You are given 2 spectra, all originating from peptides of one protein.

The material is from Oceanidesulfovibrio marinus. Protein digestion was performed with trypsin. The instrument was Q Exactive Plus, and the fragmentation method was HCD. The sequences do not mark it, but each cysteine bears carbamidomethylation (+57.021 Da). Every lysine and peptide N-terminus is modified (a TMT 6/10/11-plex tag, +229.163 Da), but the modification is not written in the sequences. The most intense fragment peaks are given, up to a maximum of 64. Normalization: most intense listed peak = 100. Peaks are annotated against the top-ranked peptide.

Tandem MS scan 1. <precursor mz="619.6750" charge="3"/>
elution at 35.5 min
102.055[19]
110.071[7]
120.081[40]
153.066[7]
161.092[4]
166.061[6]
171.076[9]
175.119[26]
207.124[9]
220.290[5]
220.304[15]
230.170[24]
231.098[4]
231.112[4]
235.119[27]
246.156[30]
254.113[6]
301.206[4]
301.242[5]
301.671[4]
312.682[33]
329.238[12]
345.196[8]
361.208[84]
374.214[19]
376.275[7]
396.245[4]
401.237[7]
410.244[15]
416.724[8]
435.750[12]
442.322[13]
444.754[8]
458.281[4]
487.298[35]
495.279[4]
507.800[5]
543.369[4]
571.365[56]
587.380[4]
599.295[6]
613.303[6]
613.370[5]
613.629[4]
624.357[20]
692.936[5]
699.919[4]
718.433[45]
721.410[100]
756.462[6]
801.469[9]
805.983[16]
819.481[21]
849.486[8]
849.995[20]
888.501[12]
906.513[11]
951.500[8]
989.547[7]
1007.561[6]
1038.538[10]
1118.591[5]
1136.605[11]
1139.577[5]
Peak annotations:
  102.055 immonium E
  110.071 immonium H
  120.081 immonium F
  175.119 y1
  207.124 internal PH-CO
  230.170 intact tag
  231.098 internal TE
  235.119 internal PH
  246.156 y2
  301.242 a1
  312.682 y5++
  329.238 b1
  361.208 y6++
  374.214 y3
  416.724 y7-H2O++
  442.322 b2
  487.298 y4
  543.369 a3
  571.365 b3
  624.357 y5
  718.433 b4
  721.410 y6
  801.469 b5-H2O
  819.481 b5
  888.501 b6-H2O
  906.513 b6
  951.500 y8
  989.547 b7-H2O
  1007.561 b7
  1038.538 y9
  1118.591 b8-H2O
  1136.605 b8
  1139.577 y10
Call: VLEFTSTEPHIQAR
Confidence in the match: confident

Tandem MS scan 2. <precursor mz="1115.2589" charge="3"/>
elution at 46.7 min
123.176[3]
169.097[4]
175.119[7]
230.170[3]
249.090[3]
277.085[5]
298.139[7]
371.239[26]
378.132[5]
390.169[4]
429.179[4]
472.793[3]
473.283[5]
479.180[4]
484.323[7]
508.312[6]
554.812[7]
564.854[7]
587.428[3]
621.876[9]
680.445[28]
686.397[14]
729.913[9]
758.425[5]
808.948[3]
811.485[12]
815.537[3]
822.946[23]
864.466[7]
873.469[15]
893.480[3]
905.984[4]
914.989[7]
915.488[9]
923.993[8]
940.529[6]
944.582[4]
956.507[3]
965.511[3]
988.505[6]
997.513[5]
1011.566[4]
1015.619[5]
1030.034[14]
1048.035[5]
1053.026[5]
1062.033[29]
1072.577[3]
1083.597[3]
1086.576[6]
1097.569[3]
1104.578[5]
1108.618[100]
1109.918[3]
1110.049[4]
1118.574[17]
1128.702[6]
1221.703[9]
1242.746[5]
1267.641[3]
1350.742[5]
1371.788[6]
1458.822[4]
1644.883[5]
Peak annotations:
  169.097 internal PA
  175.119 y1
  230.170 intact tag
  249.090 internal TM(ox)
  277.085 internal M(ox)E
  298.139 internal PAE
  371.239 y3
  378.132 internal TM(ox)E
  390.169 internal M(ox)EI
  429.179 internal PAEM
  472.793 b4++
  479.180 internal ETTM(ox)
  484.323 y4
  508.312 b5++
  554.812 y10++
  564.854 b6++
  587.428 b1
  621.876 b7++
  680.445 y6
  686.397 b8++
  729.913 b9++
  758.425 b10++
  811.485 y7
  815.537 b3
  822.946 b11++
  864.466 b12-H2O++
  873.469 b12++
  914.989 b13-H2O++
  915.488 b13-NH3++
  923.993 b13++
  940.529 y8
  944.582 b4
  988.505 b14-H2O++
  997.513 b14++
  1011.566 y9
  1015.619 b5
  1053.026 b15-H2O++
  1062.033 b15++
  1108.618 y10
  1118.574 b16++
  1128.702 b6
  1221.703 y11
  1242.746 b7
  1350.742 y12
  1371.788 b8
  1458.822 b9
  1644.883 b11
Call: KVEEALNESGETTM(ox)EIPAEMPVLPVR
Confidence in the match: confident

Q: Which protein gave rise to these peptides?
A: Lon protease (lon, A0A6P1ZFG2).

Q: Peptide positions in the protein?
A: KVEEALNESGETTMEIPAEMPVLPVR (21-46), VLEFTSTEPHIQAR (129-142).

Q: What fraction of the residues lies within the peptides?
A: The sequence coverage is 40 of 808 residues, equal to 5%.